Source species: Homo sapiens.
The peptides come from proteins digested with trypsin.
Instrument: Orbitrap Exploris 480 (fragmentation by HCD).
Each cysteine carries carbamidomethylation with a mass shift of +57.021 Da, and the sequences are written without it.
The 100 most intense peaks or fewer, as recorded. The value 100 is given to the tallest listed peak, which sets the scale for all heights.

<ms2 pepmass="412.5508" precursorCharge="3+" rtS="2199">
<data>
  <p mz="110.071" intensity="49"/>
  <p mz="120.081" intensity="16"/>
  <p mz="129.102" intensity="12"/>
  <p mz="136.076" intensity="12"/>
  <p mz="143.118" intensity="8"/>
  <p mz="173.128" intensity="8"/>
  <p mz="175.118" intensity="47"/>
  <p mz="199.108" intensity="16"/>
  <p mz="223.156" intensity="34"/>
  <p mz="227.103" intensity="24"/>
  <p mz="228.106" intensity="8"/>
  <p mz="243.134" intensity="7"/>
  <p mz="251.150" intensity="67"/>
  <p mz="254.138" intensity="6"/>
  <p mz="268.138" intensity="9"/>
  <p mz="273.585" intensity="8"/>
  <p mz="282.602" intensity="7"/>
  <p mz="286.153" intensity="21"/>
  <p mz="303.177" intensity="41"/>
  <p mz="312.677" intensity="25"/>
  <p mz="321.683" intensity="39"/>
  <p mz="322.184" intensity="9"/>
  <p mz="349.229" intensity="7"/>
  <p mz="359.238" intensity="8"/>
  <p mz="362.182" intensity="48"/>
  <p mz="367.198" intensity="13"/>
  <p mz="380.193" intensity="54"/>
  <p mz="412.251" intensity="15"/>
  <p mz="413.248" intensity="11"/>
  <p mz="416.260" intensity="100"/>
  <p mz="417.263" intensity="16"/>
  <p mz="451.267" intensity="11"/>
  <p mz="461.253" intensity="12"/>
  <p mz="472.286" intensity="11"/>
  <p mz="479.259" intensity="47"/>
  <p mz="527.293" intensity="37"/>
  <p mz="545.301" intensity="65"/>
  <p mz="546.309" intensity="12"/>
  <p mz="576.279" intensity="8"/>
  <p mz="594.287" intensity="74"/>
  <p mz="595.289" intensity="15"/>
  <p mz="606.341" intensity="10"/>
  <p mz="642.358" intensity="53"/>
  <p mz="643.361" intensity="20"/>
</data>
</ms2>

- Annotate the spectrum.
  y1 +R = 175.12, y2 +Q = 303.18, y3 +I = 416.26, y4 +E = 545.30, y5 +P = 642.36, y5^2 = 321.68, b4 = 479.26, b5 +D = 594.29, y2-NH3 = 286.15, y4-H2O = 527.29, y5-H2O^2 = 312.68, b4-H2O = 461.25, b5-H2O = 576.28, a4 = 451.27, int(PE-CO) = 199.11, int(PE) = 227.10, int(EI) = 243.13, imm(H) = 110.07, int(PE)+i = 228.11, y5^2+i = 322.18, y3+i = 417.26, y4+i = 546.31, b5+i = 595.29, y5+i = 643.36

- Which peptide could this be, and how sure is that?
  #1 HVEIDPEIQR | 0.99

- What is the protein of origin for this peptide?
  Keratin, type II cytoskeletal 79 (KRT79, Q5XKE5), residues 128 to 137.

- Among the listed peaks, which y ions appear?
  y1, y2, y3, y4 and y5.

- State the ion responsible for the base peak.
  The ion at m/z 416.260 is y3, corresponding to the last 3 residues (IQR), charge 1+.

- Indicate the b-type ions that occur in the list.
  b4 and b5.